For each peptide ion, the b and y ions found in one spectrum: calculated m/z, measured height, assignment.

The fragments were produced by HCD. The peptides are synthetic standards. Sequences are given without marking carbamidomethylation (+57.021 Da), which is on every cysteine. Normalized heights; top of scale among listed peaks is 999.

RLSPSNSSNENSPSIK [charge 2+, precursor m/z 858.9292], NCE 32
<peaks>
    147.113 363 (y1)
    260.197 272 (y2)
    357.224 363 (b3)
    444.282 999 (y4)
    531.314 272 (y5)
    536.755 91 (b10^2)
    637.292 363 (b12^2)
    645.357 182 (y6)
    655.352 91 (b6)
    943.459 91 (b9)
    1072.502 363 (b10)
    1186.545 363 (b11)
    1273.577 908 (b12)
    1360.634 91 (y13)
    1457.661 182 (b14)
    1570.746 182 (b15)
</peaks>

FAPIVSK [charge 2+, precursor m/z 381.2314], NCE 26
<peaks>
    147.113 60 (y1)
    219.113 300 (b2)
    234.145 150 (y2)
    272.179 999 (y5^2)
    307.697 20 (y6^2)
    333.213 430 (y3)
    446.297 120 (y4)
    543.350 929 (y5)
    614.387 110 (y6)
</peaks>

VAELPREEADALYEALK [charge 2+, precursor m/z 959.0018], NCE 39
<peaks>
    147.113 609 (y1)
    171.113 330 (b2)
    260.197 400 (y2)
    300.155 320 (b3)
    331.234 250 (y3)
    413.239 80 (b4)
    460.277 120 (y4)
    498.261 30 (b9^2)
    555.775 150 (b10^2)
    591.293 120 (b11^2)
    623.340 30 (y5)
    666.393 30 (b6)
    924.479 110 (b8)
    995.516 70 (b9)
    1110.543 999 (b10)
    1181.580 739 (b11)
    1294.664 579 (b12)
    1457.727 80 (b13)
    1586.770 170 (b14)
    1657.807 50 (b15)
</peaks>

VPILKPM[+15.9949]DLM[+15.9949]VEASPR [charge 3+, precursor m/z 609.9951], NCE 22
<peaks>
    197.128 222 (b2)
    310.213 74 (b3)
    359.204 37 (y3)
    403.197 74 (y7^2)
    423.297 37 (b4)
    430.241 148 (y4)
    512.299 148 (b9^2)
    559.283 222 (y5)
    585.817 296 (b10^2)
    635.351 148 (b11^2)
    639.297 148 (y11^2)
    658.352 296 (y6)
    699.872 74 (b12^2)
    703.344 222 (y12^2)
    759.886 518 (y13^2)
    805.387 148 (y7)
    816.428 999 (y14^2)
    827.433 74 (b15^2)
    864.955 481 (y15^2)
</peaks>

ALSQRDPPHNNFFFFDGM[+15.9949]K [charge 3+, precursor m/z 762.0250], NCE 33
<peaks>
    147.113 80 (y1)
    185.128 50 (b2)
    294.148 30 (y2)
    336.177 20 (b6^2)
    351.170 120 (y3)
    384.704 40 (b7^2)
    433.230 20 (b8^2)
    466.197 30 (y4)
    501.759 70 (b9^2)
    556.320 40 (b5)
    558.781 70 (b10^2)
    613.265 40 (y5)
    615.802 120 (b11^2)
    671.347 999 (b6)
    689.337 100 (b12^2)
    710.311 20 (y11^2)
    758.838 20 (y12^2)
    760.333 40 (y6)
    762.871 100 (b13^2)
    768.400 90 (b7)
    807.364 80 (y13^2)
    836.405 50 (b14^2)
    865.453 10 (b8)
    907.402 40 (y7)
    967.453 30 (b16^2)
    995.963 20 (b17^2)
    1002.512 50 (b9)
    1054.470 20 (y8)
    1116.554 10 (b10)
    1168.513 20 (y9)
    1282.556 10 (y10)
</peaks>

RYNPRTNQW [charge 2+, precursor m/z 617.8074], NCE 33
<peaks>
    434.215 999 (b3)
    451.733 250 (b7^2)
    515.763 749 (b8^2)
    801.400 500 (y6)
    915.443 500 (y7)
    1078.506 749 (y8)
</peaks>

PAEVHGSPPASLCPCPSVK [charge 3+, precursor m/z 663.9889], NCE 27
<peaks>
    147.113 30 (y1)
    169.097 20 (b2)
    298.140 30 (b3)
    339.664 40 (b7^2)
    344.178 160 (y6^2)
    388.190 120 (b8^2)
    397.208 10 (b4)
    424.194 160 (y7^2)
    430.266 180 (y4)
    436.717 70 (b9^2)
    472.235 130 (b10^2)
    515.751 230 (b11^2)
    534.267 50 (b5)
    572.293 100 (b12^2)
    590.297 50 (y5)
    591.289 30 (b6)
    608.297 40 (y11^2)
    652.309 60 (b13^2)
    656.823 270 (y12^2)
    678.321 270 (b7)
    687.349 999 (y6)
    775.373 30 (b8)
    829.377 30 (b16^2)
    847.380 440 (y7)
    943.463 110 (b10)
    960.464 80 (y8)
    1030.495 180 (b11)
    1047.496 120 (y9)
    1118.533 70 (y10)
    1143.579 190 (b12)
    1215.586 60 (y11)
    1303.610 50 (b13)
</peaks>